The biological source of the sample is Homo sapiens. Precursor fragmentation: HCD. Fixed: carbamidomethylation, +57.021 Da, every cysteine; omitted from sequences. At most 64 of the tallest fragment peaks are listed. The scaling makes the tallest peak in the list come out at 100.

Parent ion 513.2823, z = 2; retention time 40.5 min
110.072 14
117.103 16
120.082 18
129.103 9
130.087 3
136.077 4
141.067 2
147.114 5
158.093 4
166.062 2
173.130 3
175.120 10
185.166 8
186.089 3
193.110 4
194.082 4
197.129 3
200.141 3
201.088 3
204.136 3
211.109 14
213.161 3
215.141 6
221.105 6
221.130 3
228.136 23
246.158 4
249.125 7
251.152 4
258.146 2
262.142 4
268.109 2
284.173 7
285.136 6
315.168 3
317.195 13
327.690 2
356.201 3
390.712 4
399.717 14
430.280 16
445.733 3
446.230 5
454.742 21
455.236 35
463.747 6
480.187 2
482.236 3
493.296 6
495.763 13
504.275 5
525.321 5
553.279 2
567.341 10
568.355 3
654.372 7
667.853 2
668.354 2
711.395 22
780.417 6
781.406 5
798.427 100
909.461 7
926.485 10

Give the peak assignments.
H immonium 110.072
y1-NH3 158.093
y1 175.120
a2 200.141
b2-NH3 211.109
b2 228.136
y2 246.158
int(HL) 251.152
y5^2+ 284.173
b3 315.168
y3 317.195
y6^2+ 327.690
y7^2+ 356.201
y8-H2O^2+ 390.712
y8^2+ 399.717
y4 430.280
y9-H2O^2+ 454.742
y9-NH3^2+ 455.236
y9^2+ 463.747
precursor-H2O^2+ 504.275
y5 567.341
y6 654.372
y7 711.395
y8-H2O 780.417
y8-NH3 781.406
y8 798.427
y9-NH3 909.461
y9 926.485

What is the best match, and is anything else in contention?
  VQSGSHLAAR - very high

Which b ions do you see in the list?
b2 and b3.

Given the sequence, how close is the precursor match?
The mass error is +8.4 ppm, as the calculated m/z is 513.2780.

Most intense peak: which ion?
That peak, m/z 798.427, is y8: the last 8 residues (SGSHLAAR), charge 1+.

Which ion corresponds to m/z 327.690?
Assignment for m/z 327.690: y6^2+, i.e. the last 6 residues (SHLAAR), charge 2+.